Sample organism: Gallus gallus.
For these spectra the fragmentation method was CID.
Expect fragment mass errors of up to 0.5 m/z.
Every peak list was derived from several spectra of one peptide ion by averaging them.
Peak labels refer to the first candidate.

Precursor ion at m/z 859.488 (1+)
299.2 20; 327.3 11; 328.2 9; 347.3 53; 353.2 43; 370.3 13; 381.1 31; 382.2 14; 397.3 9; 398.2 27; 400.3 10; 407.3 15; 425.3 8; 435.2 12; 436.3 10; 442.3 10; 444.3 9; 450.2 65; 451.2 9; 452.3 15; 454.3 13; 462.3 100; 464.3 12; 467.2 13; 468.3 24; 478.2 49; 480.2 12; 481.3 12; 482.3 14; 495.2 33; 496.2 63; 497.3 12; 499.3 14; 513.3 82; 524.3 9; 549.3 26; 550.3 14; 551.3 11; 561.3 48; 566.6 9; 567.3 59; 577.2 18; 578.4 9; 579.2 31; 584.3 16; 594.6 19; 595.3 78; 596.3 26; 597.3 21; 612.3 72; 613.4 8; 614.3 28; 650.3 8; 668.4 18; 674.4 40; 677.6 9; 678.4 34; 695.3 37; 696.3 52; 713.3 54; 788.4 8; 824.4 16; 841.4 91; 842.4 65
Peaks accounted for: y3 +VTK (347.3), y4 +D (462.3), y5 +V (561.3), y6 +L (674.4), y7 +N (788.4), b3 +ANL (299.2), b4 +V (398.2), b5 +D (513.3), b6 +V (612.3), b7 +T (713.3), b5-H2O (495.2), b7-H2O (695.3), a6 (584.3), prec-H2O (841.4), b6 13C (613.4)
Ranking:
#1 ANLVDVTK (confidence 0.99)
PTMs: none | Theoretical neutral mass: 858.4811 Da | Intensity explained: 39% | Backbone bonds with an ion: 7 of 7 | Protein: Vitellogenin-1 (VTG1, P87498) | Position in protein: 174-181 | Order not fixed by the main ion series: none